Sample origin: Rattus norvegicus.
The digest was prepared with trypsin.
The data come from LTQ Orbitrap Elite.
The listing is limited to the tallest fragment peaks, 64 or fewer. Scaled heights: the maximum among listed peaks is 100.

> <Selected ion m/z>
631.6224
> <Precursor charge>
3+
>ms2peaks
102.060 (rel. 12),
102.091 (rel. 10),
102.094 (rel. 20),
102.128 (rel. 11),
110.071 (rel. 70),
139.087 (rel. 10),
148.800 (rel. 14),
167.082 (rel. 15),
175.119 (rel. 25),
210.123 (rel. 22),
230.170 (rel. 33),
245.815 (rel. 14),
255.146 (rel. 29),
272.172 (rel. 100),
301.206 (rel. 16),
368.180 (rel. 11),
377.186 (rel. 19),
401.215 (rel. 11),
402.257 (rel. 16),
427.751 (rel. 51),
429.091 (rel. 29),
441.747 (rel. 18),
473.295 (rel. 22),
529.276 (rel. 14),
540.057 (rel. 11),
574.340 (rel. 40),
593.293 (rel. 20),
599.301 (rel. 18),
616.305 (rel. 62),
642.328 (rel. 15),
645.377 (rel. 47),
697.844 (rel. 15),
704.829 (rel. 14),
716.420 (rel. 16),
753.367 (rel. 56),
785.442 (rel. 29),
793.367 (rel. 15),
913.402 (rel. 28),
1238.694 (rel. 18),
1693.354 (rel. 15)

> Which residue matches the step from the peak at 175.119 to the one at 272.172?
The interval measures 97.053 and matches proline (P), residue mass 97.053.

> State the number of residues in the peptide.
15 amino acid residues.

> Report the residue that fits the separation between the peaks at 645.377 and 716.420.
For a gap of 71.043, the match is alanine (A), with residue mass 71.037.

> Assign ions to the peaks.
175.119 is y1 +R | 272.172 is y2 +P | 401.215 is y3 +E | 529.276 is y4 +Q | 616.305 is y5 +S | 753.367 is y6 +H | 377.186 is y6^2 | 913.402 is y7 +C(+57.02) | 301.206 is b1 +(+229.16)-A | 402.257 is b2 +T | 473.295 is b3 +A | 574.340 is b4 +T | 645.377 is b5 +A | 716.420 is b6 +A | 255.146 is y2-NH3 | 368.180 is y6-H2O^2 | 785.442 is b7-H3PO4 | 697.844 is b12-H3PO4^2 | 110.071 is immonium H | 230.170 is whole tag

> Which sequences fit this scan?
#1 (+229.16)-ATATAAS(+79.97)PC(+57.02)HSQEPR - very high, 99%

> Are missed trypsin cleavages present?
It has none.

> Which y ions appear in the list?
y1, y2, y3, y4, y5, y6 and y7.